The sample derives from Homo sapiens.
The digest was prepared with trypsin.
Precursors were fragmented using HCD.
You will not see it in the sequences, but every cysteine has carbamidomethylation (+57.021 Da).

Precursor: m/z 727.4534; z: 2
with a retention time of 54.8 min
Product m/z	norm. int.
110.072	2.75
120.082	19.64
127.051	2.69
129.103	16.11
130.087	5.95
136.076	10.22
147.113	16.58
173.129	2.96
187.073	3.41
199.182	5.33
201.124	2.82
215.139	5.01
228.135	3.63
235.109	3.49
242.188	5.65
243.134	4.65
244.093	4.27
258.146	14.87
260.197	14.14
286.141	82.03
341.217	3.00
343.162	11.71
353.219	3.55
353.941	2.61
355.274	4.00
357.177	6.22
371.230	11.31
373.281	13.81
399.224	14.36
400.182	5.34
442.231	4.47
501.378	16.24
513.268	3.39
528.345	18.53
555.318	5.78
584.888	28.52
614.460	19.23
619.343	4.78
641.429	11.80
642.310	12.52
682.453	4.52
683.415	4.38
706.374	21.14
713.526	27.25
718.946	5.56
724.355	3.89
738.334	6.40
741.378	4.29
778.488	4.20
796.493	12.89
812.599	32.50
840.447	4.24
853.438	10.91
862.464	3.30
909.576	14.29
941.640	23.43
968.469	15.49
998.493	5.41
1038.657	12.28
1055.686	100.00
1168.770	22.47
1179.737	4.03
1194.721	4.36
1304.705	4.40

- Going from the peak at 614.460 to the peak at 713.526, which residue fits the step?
  Taking the difference yields 99.066, in agreement with valine (V), residue mass 99.068.

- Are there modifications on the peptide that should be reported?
  Modifications to report: none.

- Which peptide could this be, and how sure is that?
    GDIINEVVLKLLK (99%)

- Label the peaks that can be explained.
  147.113	y1
260.197	y2
373.281	y3
501.378	y4
614.460	y5
713.526	y6
812.599	y7
941.640	y8
1055.686	y9
528.345	y9²⁺
1168.770	y10
584.888	y10²⁺
641.429	y11²⁺
286.141	b3
399.224	b4
513.268	b5
642.310	b6
741.378	b7
840.447	b8
1194.721	b11
129.103	y1-H2O
130.087	y1-NH3
242.188	y2-H2O
355.274	y3-H2O
1038.657	y9-NH3
724.355	b7-NH3
258.146	a3
371.230	a4
718.946	prec-NH3²⁺
228.135	internal-IN
244.093	internal-NE
341.217	internal-IIN
343.162	internal-NEV
357.177	internal-INE
442.231	internal-NEVV

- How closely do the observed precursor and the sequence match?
  That is an error of +0.5 ppm, since the calculated m/z is 727.4531.

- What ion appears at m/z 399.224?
  At m/z 399.224: b4, corresponding to the first 4 residues (GDII), charge 1+.